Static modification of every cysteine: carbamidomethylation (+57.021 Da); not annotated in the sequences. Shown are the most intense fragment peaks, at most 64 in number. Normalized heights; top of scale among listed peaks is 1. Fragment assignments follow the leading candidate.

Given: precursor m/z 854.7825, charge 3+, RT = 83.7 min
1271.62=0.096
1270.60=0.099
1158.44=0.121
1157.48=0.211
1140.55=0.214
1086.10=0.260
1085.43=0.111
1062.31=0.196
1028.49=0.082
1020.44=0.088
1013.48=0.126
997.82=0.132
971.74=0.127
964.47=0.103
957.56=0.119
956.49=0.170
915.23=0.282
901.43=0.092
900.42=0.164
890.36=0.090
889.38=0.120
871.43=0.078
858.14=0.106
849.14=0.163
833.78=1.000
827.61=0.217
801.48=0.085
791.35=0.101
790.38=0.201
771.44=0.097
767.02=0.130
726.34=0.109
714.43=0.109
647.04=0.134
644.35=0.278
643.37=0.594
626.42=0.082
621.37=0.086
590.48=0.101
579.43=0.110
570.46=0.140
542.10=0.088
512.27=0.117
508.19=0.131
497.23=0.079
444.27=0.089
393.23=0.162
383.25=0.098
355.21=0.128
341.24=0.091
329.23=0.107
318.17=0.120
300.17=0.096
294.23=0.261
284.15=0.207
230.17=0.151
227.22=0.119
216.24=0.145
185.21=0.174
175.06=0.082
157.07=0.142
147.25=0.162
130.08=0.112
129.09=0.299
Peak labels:
| m/z | ion |
|---|---|
| 129.09 | y(1)-H2O |
| 915.23 | b(17)++ |
| 294.23 | y(2) |
| 827.61 | b(7) |
| 1157.48 | b(11) |
| 956.49 | b(8) |
| 393.23 | y(3) |
| 147.25 | y(1) |
| 570.46 | b(11)-H2O++ |
| 647.04 | y(11)++ |
| 508.19 | y(4) |
| 971.74 | b(18)++ |
| 1013.48 | b(9) |
| 1158.44 | b(11) isotope |
| 957.56 | b(8) isotope |
| 579.43 | b(11)++ or y(16)+++ |
| 714.43 | b(6) |
| 964.47 | y(8) |
| 590.48 | y(10)++ |
| 1270.60 | b(12) |
| 1271.62 | b(12) isotope |
| 621.37 | y(5) |
| 1028.49 | b(19)++ |
Candidate: SLLRDEIEGSGILSKDDIIDVM(ox)K
Chance of being right: 99%
PTMs: oxidation on M22
Calculated mass: 2561.3258 Da
Intensity explained: 34%
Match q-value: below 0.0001
Stretches of unproven order: S1-E6, S10-G11, S14-K15

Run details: Species sampled: Salmonella phage SPN3US. Recorded for this sample: material: cells; medium: M9CA medium with glucose. The protease used was trypsin. The measurements were made on Orbitrap Fusion Lumos. MS2 resolution: low (0.5 m/z tolerance).